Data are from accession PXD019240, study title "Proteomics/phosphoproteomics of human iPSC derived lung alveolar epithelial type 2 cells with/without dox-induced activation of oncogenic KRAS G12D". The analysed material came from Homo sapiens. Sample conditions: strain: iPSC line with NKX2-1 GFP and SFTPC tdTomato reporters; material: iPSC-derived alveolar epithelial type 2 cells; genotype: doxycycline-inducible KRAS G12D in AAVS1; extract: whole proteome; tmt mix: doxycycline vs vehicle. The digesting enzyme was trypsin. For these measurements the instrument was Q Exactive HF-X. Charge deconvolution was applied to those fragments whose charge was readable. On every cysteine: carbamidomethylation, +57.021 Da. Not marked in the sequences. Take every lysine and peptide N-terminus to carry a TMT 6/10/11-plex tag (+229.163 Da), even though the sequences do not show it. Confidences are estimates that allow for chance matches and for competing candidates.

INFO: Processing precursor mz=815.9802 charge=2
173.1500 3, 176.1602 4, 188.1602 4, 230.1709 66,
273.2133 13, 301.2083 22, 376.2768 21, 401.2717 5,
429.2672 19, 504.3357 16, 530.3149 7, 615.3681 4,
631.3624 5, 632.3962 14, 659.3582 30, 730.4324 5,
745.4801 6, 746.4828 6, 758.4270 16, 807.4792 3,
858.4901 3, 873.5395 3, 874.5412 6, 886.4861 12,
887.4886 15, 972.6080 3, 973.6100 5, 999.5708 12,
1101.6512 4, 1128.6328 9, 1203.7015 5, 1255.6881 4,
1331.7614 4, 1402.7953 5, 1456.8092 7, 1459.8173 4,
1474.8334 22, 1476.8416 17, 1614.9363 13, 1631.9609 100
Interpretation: AQTEVQLQQK
Est. probability: 0.99
Competing matches: none found
Modified residues: only the fixed ones
Chemical formula: C65[13C]8H125N17[15N]2O22
Monoisotopic mass: 1629.9456 Da
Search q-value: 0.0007
Taxon: Homo sapiens
Measured neutral mass: 1629.946 Da
Residues the ladder does not order: none
Peak annotations:
173.1500 3 ?, 176.1602 4 ?, 188.1602 4 ?, 230.1709 66 intact tag,
273.2133 13 a1, 301.2083 22 b1, 376.2768 21 y1, 401.2717 5 a2,
429.2672 19 b2, 504.3357 16 y2, 530.3149 7 b3, 615.3681 4 y3-NH3,
631.3624 5 a4, 632.3962 14 y3, 659.3582 30 b4, 730.4324 5 a5,
745.4801 6 y4, 746.4828 6 ?, 758.4270 16 b5, 807.4792 3 ?,
858.4901 3 a6, 873.5395 3 y5, 874.5412 6 ?, 886.4861 12 b6,
887.4886 15 ?, 972.6080 3 y6, 973.6100 5 ?, 999.5708 12 b7,
1101.6512 4 y7, 1128.6328 9 ?, 1203.7015 5 ?, 1255.6881 4 b9,
1331.7614 4 ?, 1402.7953 5 ?, 1456.8092 7 ?, 1459.8173 4 ?,
1474.8334 22 ?, 1476.8416 17 ?, 1614.9363 13 ?, 1631.9609 100 ?